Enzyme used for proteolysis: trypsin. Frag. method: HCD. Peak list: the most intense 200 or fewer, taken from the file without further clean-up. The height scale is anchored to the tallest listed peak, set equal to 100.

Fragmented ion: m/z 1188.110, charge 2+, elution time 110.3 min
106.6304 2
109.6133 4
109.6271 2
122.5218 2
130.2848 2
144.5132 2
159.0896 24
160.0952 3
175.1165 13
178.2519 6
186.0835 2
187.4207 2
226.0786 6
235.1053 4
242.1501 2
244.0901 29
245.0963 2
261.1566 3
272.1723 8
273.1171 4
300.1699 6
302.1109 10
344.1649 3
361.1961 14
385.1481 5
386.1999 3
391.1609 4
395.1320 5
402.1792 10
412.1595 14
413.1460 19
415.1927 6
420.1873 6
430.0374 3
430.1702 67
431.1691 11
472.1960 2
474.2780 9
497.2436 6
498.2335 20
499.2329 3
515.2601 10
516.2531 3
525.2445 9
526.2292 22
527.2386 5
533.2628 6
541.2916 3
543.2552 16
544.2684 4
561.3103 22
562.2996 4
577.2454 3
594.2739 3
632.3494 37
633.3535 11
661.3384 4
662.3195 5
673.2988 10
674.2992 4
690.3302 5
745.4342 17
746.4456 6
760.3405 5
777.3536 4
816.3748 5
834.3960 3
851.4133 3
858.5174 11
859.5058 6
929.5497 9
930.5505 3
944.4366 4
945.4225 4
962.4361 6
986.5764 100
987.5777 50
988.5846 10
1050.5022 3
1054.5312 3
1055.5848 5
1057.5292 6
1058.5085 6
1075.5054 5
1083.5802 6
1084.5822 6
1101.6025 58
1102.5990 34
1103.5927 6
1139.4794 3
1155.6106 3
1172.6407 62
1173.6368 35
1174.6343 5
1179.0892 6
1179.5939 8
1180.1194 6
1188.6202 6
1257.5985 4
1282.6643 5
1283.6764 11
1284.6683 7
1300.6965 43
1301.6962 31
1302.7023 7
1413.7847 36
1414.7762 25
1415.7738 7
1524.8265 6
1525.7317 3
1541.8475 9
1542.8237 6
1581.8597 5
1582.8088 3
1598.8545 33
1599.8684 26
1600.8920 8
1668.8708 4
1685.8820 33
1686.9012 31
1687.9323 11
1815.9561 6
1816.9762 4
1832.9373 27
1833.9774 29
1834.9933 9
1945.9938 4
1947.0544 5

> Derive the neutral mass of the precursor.
Multiplying (m/z − 1.00728) by 2 gives a neutral mass of 2374.205 Da.

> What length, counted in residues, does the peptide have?
21 residues.

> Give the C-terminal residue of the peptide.
R = arginine.

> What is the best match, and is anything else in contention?
QDWIFSGQLQAN[Deamidated]GALIASLWR
Reliability: 99%

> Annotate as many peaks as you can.
175.12 -> y1, 361.20 -> y2, 474.28 -> y3, 561.31 -> y4, 632.35 -> y5, 745.43 -> y6, 858.52 -> y7, 929.55 -> y8, 986.58 -> y9, 1101.60 -> y10, 1172.64 -> y11, 1300.70 -> y12, 1413.78 -> y13, 1541.85 -> y14, 1598.85 -> y15, 1685.88 -> y16, 1832.94 -> y17, 244.09 -> b2, 430.17 -> b3, 543.26 -> b4, 690.33 -> b5, 777.35 -> b6, 962.44 -> b8, 1075.51 -> b9, 344.16 -> y2-NH3, 1083.58 -> y10-H2O, 1084.58 -> y10-NH3, 1155.61 -> y11-NH3, 1282.66 -> y12-H2O, 1283.68 -> y12-NH3, 1524.83 -> y14-NH3, 1581.86 -> y15-NH3, 1668.87 -> y16-NH3, 1815.96 -> y17-NH3, 226.08 -> b2-H2O, 412.16 -> b3-H2O, 413.15 -> b3-NH3, 525.24 -> b4-H2O, 526.23 -> b4-NH3, 673.30 -> b5-NH3, 760.34 -> b6-NH3, 816.37 -> b7-H2O, 944.44 -> b8-H2O, 945.42 -> b8-NH3, 1058.51 -> b9-NH3, 1257.60 -> b11-NH3, 402.18 -> a3, 515.26 -> a4, 1179.09 -> prec-H2O 2+, 235.11 -> int(FS), 242.15 -> int(QL), 261.16 -> int(IF), 272.17 -> int(WI-CO), 273.12 -> int(SGQ), 300.17 -> int(WI), 302.11 -> int(DW), 386.20 -> int(SGQL), 415.19 -> int(DWI), 420.19 -> int(FSGQ), 159.09 -> imm W, 160.10 -> imm W M+1, 245.10 -> b2 M+1, 633.35 -> y5 M+1, 674.30 -> b5-NH3 M+1, 930.55 -> y8 M+1, 987.58 -> y9 M+1, 988.58 -> y9 M+2, 1102.60 -> y10 M+1, 1103.59 -> y10 M+2, 1173.64 -> y11 M+1, 1174.63 -> y11 M+2, 1179.59 -> prec-H2O 2+ M+1, 1301.70 -> y12 M+1, 1302.70 -> y12 M+2, 1414.78 -> y13 M+1, 1415.77 -> y13 M+2, 1599.87 -> y15 M+1

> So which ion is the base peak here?
m/z 986.5764: y9, the last 9 residues (GALIASLWR), charge 1+.